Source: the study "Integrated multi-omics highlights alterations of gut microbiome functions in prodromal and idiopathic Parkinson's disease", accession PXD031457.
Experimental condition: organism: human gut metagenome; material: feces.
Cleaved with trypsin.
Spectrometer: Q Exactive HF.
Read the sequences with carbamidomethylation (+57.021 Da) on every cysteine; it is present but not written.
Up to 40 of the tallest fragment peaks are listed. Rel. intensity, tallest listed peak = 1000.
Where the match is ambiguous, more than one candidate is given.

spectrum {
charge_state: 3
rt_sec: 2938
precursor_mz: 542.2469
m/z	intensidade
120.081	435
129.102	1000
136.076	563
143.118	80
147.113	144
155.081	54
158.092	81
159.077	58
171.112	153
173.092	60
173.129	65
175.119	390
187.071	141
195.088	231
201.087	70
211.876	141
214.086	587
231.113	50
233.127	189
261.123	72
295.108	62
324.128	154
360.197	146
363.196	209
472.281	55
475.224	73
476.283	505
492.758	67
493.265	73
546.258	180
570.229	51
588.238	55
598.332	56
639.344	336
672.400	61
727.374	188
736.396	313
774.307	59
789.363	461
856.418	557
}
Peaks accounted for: Imm-Y = 136.08, y1-NH3 = 158.09, y1 = 175.12, b2 = 195.09, b3 = 324.13, y3 = 363.20, y4 = 476.28, b5-H2O = 570.23, b5 = 588.24, y5 = 639.34, y6 = 736.40, b7 = 774.31
Candidate sequences: {"GHETYGEDPYLTSR": 0.99}
Molecular formula: C70H101N19O26; Calculated mass: 1623.7165 Da; Precursor mass error: +1.4 ppm; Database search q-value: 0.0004; Observed mass: 1623.719 Da